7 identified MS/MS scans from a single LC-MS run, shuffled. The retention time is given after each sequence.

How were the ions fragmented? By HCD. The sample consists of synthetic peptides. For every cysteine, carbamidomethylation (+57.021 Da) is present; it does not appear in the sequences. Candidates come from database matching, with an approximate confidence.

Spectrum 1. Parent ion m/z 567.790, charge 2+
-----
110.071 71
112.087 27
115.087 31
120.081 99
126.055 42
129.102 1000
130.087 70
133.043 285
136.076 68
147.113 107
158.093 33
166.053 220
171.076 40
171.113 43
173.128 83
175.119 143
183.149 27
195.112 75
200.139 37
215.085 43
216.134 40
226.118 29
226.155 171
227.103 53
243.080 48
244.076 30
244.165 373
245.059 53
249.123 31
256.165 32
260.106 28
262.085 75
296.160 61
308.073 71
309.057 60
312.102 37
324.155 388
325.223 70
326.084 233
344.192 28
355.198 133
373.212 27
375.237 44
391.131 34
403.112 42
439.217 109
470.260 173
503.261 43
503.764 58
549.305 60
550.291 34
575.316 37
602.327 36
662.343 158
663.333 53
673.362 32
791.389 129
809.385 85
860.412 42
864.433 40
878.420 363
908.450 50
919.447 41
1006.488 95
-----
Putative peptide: GAKSESAESLR
Conf.: confident
Not ruled out: n/a
Peak assignments: immonium R-NH3 = 112.087, y1-NH3 = 158.093, y1 = 175.119, b4 = 344.192, y3 = 375.237, y9^2 = 503.764, y5 = 575.316, y6 = 662.343, y7 = 791.389, y8-H2O = 860.412, y8 = 878.420
RT (min): 26.2

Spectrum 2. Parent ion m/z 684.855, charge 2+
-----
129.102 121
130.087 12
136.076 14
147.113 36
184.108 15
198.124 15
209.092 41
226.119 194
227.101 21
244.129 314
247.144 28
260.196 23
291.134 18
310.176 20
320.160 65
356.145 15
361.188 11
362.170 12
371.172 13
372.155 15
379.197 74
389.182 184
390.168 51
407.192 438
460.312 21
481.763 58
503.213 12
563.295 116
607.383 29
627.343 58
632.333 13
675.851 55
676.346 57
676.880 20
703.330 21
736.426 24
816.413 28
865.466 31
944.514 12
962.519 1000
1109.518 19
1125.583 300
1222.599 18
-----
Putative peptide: DKYPEEFSLLK
Conf.: confident
Not ruled out: n/a
Peak assignments: y1-H2O = 129.102, y1-NH3 = 130.087, immonium Y = 136.076, y1 = 147.113, b2-H2O = 226.119, b2-NH3 = 227.101, b2 = 244.129, y2 = 260.196, int(PEE) = 356.145, a3 = 379.197, b3-H2O = 389.182, b3-NH3 = 390.168, b3 = 407.192, y4 = 460.312, y8^2 = 481.763, int(PEEF) = 503.213, y9^2 = 563.295, y5 = 607.383, y10^2 = 627.343, parent-H2O^2 = 675.851, parent-NH3^2 = 676.346, int(PEEFSL) = 703.330, y6 = 736.426, y7 = 865.466, y8-H2O = 944.514, y8 = 962.519, b9 = 1109.518, y9 = 1125.583, b10 = 1222.599
RT (min): 40.0

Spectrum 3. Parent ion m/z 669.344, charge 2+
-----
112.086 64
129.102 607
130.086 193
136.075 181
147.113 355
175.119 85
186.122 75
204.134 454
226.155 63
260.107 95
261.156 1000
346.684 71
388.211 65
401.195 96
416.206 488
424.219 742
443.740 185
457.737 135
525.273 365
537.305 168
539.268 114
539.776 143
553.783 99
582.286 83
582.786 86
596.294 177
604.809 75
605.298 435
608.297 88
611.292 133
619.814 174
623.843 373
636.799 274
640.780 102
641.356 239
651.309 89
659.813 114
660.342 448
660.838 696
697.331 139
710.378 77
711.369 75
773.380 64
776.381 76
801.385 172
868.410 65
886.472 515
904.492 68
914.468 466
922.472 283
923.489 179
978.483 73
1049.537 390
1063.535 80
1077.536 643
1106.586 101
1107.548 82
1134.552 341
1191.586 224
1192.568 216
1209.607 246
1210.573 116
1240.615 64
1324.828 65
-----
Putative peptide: VCRPKCIYGGK
Conf.: confident
Not ruled out: n/a
Peak assignments: immonium R-NH3 = 112.086, y1-H2O = 129.102, y1-NH3 = 130.086, immonium Y = 136.075, y1 = 147.113, y2-H2O = 186.122, y2 = 204.134, int(PK) = 226.155, b2 = 260.107, y3 = 261.156, a3 = 388.211, b6^2 = 401.195, b3 = 416.206, y4 = 424.219, b7^2 = 457.737, y5 = 537.305, b8^2 = 539.268, b10^2 = 596.294, y10-NH3^2 = 611.292, y10^2 = 619.814, b5 = 641.356, parent-H2O^2 = 660.342, parent-NH3^2 = 660.838, y6 = 697.331, b6 = 801.385, a7 = 886.472, b7 = 914.468, y8 = 922.472, a8 = 1049.537, b8 = 1077.536, b9 = 1134.552, b10 = 1191.586
RT (min): 15.7

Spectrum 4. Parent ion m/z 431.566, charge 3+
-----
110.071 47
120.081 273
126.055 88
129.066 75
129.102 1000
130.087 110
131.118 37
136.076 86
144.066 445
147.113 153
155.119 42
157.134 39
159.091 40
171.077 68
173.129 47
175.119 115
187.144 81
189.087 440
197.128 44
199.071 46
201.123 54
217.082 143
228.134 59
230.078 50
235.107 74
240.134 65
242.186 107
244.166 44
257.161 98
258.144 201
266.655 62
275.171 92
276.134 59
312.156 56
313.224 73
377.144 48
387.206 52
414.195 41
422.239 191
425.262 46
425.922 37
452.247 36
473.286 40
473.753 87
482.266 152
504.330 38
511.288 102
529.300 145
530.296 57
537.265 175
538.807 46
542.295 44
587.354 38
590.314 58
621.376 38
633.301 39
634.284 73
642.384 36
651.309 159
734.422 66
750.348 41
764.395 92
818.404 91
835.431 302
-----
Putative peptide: DTLKALNDFQK
Conf.: confident
Not ruled out: n/a
Peak assignments: immonium F = 120.081, y1-H2O = 129.102, y1-NH3 = 130.087, y1 = 147.113, a2 = 189.087, b2-H2O = 199.071, b2 = 217.082, int(LN) = 228.134, int(ND) = 230.078, int(LK) = 242.186, y2-H2O = 257.161, y2-NH3 = 258.144, y2 = 275.171, int(FQ) = 276.134, b3-H2O = 312.156, int(LKA) = 313.224, int(NDF) = 377.144, int(ALND) = 414.195, y3 = 422.239, y8-NH3^2 = 473.753, y8^2 = 482.266, b5-H2O = 511.288, b5 = 529.300, y9-NH3^2 = 530.296, y4 = 537.265, y9^2 = 538.807, y5-H2O = 633.301, y5-NH3 = 634.284, b6 = 642.384, y5 = 651.309, y6 = 764.395, y7-NH3 = 818.404, y7 = 835.431
RT (min): 31.9

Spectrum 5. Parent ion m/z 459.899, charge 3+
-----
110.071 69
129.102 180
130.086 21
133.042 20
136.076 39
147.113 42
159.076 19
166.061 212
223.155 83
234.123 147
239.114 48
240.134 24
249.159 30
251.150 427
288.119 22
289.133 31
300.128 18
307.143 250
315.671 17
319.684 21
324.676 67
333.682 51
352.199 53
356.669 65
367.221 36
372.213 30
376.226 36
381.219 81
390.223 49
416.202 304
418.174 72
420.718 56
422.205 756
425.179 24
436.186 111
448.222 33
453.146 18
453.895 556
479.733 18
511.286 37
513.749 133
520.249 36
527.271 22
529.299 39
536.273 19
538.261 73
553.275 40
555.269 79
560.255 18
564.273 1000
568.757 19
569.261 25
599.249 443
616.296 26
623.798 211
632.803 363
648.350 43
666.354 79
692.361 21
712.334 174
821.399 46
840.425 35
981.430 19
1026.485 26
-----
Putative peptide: IHTGEKLYECK
Conf.: confident
Not ruled out: n/a
Peak assignments: immonium H = 110.071, y1-H2O = 129.102, y1-NH3 = 130.086, immonium C(cam) = 133.042, immonium Y = 136.076, y1 = 147.113, int(TG) = 159.076, a2 = 223.155, int(HT) = 239.114, b2 = 251.150, int(TGE) = 288.119, y2-H2O = 289.133, y4^2 = 300.128, y2 = 307.143, b6-H2O^2 = 324.676, b6^2 = 333.682, b3 = 352.199, y5^2 = 356.669, b7-H2O^2 = 381.219, b7^2 = 390.223, y3-H2O = 418.174, y6^2 = 420.718, y10^3 = 422.205, int(HTGE) = 425.179, y3 = 436.186, int(YEC) = 453.146, parent-H2O^3 = 453.895, y8^2 = 513.749, b5-H2O = 520.249, b9-H2O^2 = 527.271, b9^2 = 536.273, b5 = 538.261, y9-H2O^2 = 555.269, y9^2 = 564.273, y4 = 599.249, b10^2 = 616.296, y10-H2O^2 = 623.798, y10^2 = 632.803, b6-H2O = 648.350, b6 = 666.354, y5 = 712.334, y6 = 840.425, y8 = 1026.485
RT (min): 17.1

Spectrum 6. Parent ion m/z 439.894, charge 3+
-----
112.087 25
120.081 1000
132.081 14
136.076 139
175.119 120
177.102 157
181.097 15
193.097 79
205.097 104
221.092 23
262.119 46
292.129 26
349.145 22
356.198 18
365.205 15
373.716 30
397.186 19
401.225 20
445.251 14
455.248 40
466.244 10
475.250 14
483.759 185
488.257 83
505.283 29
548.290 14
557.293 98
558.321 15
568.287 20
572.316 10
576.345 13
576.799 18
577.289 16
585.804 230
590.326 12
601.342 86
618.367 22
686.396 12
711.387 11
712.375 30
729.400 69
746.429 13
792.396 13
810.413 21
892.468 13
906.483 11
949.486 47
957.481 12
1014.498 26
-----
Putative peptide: FGFGYQLSSRR
Conf.: confident
Not ruled out: n/a
Peak assignments: immonium R-NH3 = 112.087, immonium F = 120.081, immonium Y = 136.076, y1 = 175.119, a2 = 177.102, int(GY-CO) = 193.097, b2 = 205.097, int(GY) = 221.092, int(GFG) = 262.119, int(YQ) = 292.129, y6-NH3^2 = 365.205, y6^2 = 373.716, y3-NH3 = 401.225, y7^2 = 455.248, y8-NH3^2 = 475.250, y8^2 = 483.759, y4-NH3 = 488.257, y4 = 505.283, y9-H2O^2 = 548.290, y9^2 = 557.293, y10-H2O^2 = 576.799, y10-NH3^2 = 577.289, y10^2 = 585.804, y5-NH3 = 601.342, y5 = 618.367, y6-NH3 = 729.400, y6 = 746.429, y7-NH3 = 892.468, y8-NH3 = 949.486
RT (min): 34.0

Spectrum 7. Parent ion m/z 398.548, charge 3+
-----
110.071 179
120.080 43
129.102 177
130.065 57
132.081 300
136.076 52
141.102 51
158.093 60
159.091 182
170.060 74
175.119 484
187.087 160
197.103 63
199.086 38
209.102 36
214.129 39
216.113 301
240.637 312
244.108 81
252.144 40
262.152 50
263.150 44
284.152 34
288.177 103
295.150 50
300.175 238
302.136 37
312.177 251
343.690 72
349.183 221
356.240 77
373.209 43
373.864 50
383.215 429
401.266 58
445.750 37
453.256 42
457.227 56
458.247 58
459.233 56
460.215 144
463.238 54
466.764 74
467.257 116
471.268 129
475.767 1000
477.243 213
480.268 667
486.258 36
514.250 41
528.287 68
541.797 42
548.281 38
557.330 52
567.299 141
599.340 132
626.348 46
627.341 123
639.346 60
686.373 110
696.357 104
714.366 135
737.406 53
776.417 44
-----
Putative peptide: GWGRGLSPAHR
Conf.: confident
Not ruled out: n/a
Peak assignments: immonium H = 110.071, y1-NH3 = 158.093, immonium W = 159.091, y1 = 175.119, int(AH) = 209.102, int(GR) = 214.129, a2 = 216.113, y4^2 = 240.637, b2 = 244.108, y5^2 = 284.152, y2-NH3 = 295.150, y2 = 312.177, y3 = 383.215, b4 = 457.227, y4-NH3 = 463.238, y9-H2O^2 = 466.764, y9-NH3^2 = 467.257, y9^2 = 475.767, y4 = 480.268, a5 = 486.258, b5 = 514.250, y5 = 567.299, a6 = 599.340, b6 = 627.341, a7 = 686.373, b7-H2O = 696.357, b7 = 714.366, y7 = 737.406
RT (min): 19.2